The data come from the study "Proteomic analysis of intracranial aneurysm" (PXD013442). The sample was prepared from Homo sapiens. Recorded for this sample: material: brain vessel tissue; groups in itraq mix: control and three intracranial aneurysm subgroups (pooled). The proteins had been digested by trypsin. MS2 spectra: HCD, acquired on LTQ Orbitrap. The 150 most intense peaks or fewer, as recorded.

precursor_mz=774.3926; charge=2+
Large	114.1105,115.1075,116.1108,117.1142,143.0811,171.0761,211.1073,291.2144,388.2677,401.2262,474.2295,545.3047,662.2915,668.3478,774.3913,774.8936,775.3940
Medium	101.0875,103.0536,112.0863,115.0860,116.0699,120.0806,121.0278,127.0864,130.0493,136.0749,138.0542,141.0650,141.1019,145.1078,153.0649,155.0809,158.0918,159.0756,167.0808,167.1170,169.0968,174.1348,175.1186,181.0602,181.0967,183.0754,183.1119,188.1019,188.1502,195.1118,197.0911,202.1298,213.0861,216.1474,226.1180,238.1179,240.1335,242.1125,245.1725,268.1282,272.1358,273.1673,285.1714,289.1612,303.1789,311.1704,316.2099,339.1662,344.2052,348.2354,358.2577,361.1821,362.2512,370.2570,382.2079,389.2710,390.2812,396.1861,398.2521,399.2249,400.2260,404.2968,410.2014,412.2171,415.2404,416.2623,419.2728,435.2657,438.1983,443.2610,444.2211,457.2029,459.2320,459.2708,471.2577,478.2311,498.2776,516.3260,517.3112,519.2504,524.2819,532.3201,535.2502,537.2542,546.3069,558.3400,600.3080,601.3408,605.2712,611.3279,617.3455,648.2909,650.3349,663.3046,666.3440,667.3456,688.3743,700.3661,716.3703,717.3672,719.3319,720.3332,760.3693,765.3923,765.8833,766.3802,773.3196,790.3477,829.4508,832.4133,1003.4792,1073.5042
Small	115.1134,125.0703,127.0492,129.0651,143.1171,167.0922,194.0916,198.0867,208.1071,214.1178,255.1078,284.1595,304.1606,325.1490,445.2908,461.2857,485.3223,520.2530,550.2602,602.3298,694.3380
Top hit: [iTRAQ4plex]-ASLEGNLAETENR - confident
Modified residues: an iTRAQ 4-plex tag on the N-terminus
Molecular formula: C60[13C]3H106N19[15N]O25
Calculated mass: 1546.7709 Da
Precursor error: -0.2 ppm
Matched intensity: 44%
Cleavages seen: 11 of 12
Source protein: Keratin, type I cytoskeletal 17 (KRT17, Q04695)
Residues the ladder does not order: T10-E11
Peak annotations: 175.1186 = y1, 289.1612 = y2, 519.2504 = y4, 648.2909 = y5, 719.3319 = y6, 832.4133 = y7, 1003.4792 = y9, 216.1474 = b1, 303.1789 = b2, 416.2623 = b3, 545.3047 = b4, 602.3298 = b5, 716.3703 = b6, 829.4508 = b7, 158.0918 = y1-NH3, 272.1358 = y2-NH3, 285.1714 = b2-H2O, 398.2521 = b3-H2O, 188.1502 = a1, 388.2677 = a3, 517.3112 = a4, 688.3743 = a6, 765.3923 = precursor-H2O(2+), 765.8833 = precursor-NH3(2+), 774.3913 = precursor(2+), 112.0863 = imm(R-NH3), 145.1078 = intact tag, 114.1105 = reporter ion, 115.1075 = reporter ion, 115.1134 = reporter ion, 116.1108 = reporter ion, 117.1142 = reporter ion, 389.2710 = a3 13C, 520.2530 = y4 13C, 546.3069 = b4 13C, 717.3672 = b6 13C, 720.3332 = y6 13C, 766.3802 = precursor-NH3(2+) 13C, 774.8936 = precursor(2+) 13C, 775.3940 = precursor(2+) 13C2